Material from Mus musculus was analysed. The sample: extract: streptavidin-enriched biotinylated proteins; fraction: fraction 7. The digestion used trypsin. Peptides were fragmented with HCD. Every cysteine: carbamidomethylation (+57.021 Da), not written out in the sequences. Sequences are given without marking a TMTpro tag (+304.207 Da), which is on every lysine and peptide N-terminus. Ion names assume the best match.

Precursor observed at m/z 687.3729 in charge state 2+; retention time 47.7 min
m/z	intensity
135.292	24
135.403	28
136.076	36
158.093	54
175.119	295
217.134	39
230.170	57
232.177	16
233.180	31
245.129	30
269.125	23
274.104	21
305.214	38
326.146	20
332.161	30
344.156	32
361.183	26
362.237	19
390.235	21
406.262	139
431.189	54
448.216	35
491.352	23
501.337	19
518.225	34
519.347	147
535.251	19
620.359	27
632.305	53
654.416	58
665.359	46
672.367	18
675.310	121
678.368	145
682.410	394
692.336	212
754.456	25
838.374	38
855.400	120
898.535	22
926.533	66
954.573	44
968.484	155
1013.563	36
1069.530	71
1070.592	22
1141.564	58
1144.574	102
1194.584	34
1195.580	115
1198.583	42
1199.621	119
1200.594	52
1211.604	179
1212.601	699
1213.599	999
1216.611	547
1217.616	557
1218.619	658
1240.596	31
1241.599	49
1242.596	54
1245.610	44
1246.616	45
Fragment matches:
mz,ion
175.119,y1+ +R
361.183,y3+ +GE
448.216,y4+ +S
692.336,y6+ +PF
855.400,y7+ +Y
968.484,y8+ +L
406.262,b1+ +T
519.347,b2+ +L
682.410,b3+ +Y
926.533,b5+ +PF
1013.563,b6+ +S
1070.592,b7+ +G
1199.621,b8+ +E
158.093,y1-NH3+
344.156,y3-NH3+
431.189,y4-NH3+
675.310,y6-NH3+
838.374,y7-NH3+
501.337,b2-H2O+
491.352,a2+
654.416,a3+
898.535,a5+
678.368,p-H2O++
274.104,int. SGE
332.161,int. PFS
518.225,int. PFSGE
136.076,immonium Y
305.214,cleaved tag
Candidate sequences:
1. TLYPFSGER (confident)
Modifications: only the fixed ones | Calculated monoisotopic mass: 1372.7312 Da | Backbone bonds with an ion: 7 of 8 | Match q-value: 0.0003 | Taxon: Mus musculus